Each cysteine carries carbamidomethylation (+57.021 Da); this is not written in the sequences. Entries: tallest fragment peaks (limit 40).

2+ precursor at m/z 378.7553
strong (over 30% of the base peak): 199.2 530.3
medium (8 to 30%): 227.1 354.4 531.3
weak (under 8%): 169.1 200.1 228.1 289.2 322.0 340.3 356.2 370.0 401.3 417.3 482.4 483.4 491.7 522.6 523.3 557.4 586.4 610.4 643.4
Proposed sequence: LLLQAAK 99%
PTMs: none
Molecular formula: C35H65N9O9
Monoisotopic mass: 755.4905 Da
Share of listed intensity explained: 84%
Protein: Uncharacterized GMC-type oxidoreductase Rv0492c (Rv0492c, P9WMV7)
Residues: 284-290
Taxon: Mycobacterium tuberculosis
Precursor neutral mass: 755.496 Da
Peak annotations:
- 530.3: y5
- 199.2: a2
- 227.1: b2
- 531.3: y5 M+1
- 643.4: y6
- 417.3: y4
- 370.0: prec-H2O^2+
- 340.3: b3
- 289.2: y3
- 610.4: b6

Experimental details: Organism(s): Mycobacterium tuberculosis variant bovis BCG. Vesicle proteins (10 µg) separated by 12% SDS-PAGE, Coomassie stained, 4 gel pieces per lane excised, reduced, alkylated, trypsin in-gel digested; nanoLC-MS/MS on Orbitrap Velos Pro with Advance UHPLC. Sample details: strain: BCG; material: membrane vesicles; extract: SDS-PAGE in-gel tryptic digest. The proteins were cleaved with trypsin. Acquisition instrument: LTQ Orbitrap Velos Pro. MS2 resolution: low (0.5 m/z tolerance).